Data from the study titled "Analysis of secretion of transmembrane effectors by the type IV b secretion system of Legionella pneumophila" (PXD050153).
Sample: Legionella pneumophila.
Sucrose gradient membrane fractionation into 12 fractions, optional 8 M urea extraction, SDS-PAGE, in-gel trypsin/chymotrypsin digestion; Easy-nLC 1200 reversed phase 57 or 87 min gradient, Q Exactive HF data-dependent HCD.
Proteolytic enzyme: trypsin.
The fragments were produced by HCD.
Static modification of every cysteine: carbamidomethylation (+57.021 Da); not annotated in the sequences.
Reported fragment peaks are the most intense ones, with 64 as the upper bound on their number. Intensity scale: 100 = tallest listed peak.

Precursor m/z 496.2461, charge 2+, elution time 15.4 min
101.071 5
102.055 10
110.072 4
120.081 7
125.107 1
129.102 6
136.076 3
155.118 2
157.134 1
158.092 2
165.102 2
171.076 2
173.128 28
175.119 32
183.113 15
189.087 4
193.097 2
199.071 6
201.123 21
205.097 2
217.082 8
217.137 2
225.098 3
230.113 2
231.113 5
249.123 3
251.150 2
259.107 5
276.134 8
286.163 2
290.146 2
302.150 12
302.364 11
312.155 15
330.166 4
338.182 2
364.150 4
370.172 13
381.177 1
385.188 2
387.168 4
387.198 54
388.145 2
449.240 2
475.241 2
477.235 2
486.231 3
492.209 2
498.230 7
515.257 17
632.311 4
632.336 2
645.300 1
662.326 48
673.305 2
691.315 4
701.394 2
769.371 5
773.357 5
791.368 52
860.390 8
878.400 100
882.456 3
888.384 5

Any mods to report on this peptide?
No reportable modification.

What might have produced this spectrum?
ISEFQPDR
Probability: 0.99
Runners-up: none in contention

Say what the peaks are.
  878.400 y_7
  387.198 y_3
  791.368 y_6
  662.326 y_5
  175.119 y_1
  173.128 a_2
  201.123 b_2
  515.257 y_4
  183.113 b_2-H2O
  312.155 b_3-H2O
  370.172 y_3-NH3
  102.055 immonium E
  276.134 int. FQ
  217.082 int. SE
  860.390 y_7-H2O
  120.081 immonium F
  498.230 y_4-NH3
  199.071 int. SE-H2O
  773.357 y_6-H2O
  101.071 immonium Q
  189.087 int. SE-CO
  364.150 int. SEF
  330.166 b_3
  290.146 y_2
  449.240 a_4
  158.092 y_1-NH3
  492.209 int. SEFQ
  477.235 b_4
  645.300 y_5-NH3

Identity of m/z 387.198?
The identity of the m/z 387.198 peak is y_3: the last 3 residues (PDR), charge 1+.

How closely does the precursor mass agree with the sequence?
Using the theoretical m/z of 496.2458, one obtains an error of +0.6 ppm.